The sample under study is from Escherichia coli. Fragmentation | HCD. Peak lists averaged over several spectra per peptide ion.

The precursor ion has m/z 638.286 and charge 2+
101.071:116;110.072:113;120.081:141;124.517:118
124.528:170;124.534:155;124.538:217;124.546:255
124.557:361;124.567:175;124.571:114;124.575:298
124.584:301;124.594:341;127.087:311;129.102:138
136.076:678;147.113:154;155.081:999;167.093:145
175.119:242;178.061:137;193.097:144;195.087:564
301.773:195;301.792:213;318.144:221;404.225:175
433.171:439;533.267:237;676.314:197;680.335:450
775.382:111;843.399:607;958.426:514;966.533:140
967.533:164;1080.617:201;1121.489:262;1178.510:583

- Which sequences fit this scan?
  PGYDYFEQTR 0.99

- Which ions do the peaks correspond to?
  101.07 imm Q, 120.08 imm F, 127.09 a2, 136.08 imm Y, 155.08 b2, 175.12 y1, 318.14 b3, 404.23 y3, 433.17 b4, 533.27 y4, 680.34 y5, 843.40 y6, 958.43 y7, 1121.49 y8, 1178.51 y9

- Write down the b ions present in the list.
  b2, b3 and b4.

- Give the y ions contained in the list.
  y1, y3, y4, y5, y6, y7, y8 and y9.

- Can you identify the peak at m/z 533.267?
  m/z 533.267 is labelled y4, which refers to the last 4 residues (EQTR), charge 1+.